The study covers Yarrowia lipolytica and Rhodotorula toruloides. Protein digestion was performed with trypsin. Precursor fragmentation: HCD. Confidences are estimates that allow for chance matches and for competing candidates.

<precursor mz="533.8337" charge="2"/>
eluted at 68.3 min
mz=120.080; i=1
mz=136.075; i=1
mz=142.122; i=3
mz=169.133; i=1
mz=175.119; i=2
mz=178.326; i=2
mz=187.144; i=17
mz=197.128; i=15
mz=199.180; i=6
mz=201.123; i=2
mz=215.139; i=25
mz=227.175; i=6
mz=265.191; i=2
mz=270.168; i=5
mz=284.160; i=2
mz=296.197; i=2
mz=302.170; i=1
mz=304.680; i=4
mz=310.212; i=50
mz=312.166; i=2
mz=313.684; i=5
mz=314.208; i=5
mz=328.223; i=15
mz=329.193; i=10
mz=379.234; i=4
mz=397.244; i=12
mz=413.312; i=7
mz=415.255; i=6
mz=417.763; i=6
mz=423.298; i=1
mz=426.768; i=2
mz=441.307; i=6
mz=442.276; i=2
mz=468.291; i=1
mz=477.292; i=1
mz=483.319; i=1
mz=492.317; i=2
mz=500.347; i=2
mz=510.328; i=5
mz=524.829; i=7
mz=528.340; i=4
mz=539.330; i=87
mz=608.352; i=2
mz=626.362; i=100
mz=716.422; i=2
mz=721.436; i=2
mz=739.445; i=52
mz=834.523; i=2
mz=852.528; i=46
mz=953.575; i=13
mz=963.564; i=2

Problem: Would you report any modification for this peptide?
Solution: The answer is no.

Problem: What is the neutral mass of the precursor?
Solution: M = (m/z − 1.00728) × 2 = 1065.653 Da.

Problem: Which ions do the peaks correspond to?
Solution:
y1 +R 175.119
y3 +PG 329.193
y4 +L 442.276
y5 +P 539.330
y5 2+ 270.168
y6 +S 626.362
y6 2+ 313.684
y7 +L 739.445
y8 +L 852.528
y8 2+ 426.768
y9 +T 953.575
y9 2+ 477.292
b2 +IT 215.139
b3 +L 328.223
b4 +L 441.307
b5 +S 528.340
y3-NH3 312.166
y6-H2O 608.352
y6-H2O 2+ 304.680
y7-H2O 721.436
y8-H2O 834.523
y8-H2O 2+ 417.763
y9-H2O 2+ 468.291
b2-H2O 197.128
b3-H2O 310.212
b4-H2O 423.298
b5-H2O 510.328
a2 187.144
a4 413.312
a5 500.347
p-H2O 2+ 524.829
int LL-CO 199.180
int LS 201.123
int LL 227.175
int LLS-H2O 296.197
int LLS 314.208
int TLLS 415.255

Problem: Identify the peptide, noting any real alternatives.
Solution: ITLLSPLPGR (near certain)

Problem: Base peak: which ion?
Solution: That peak, m/z 626.362, is y6: the last 6 residues (SPLPGR), charge 1+.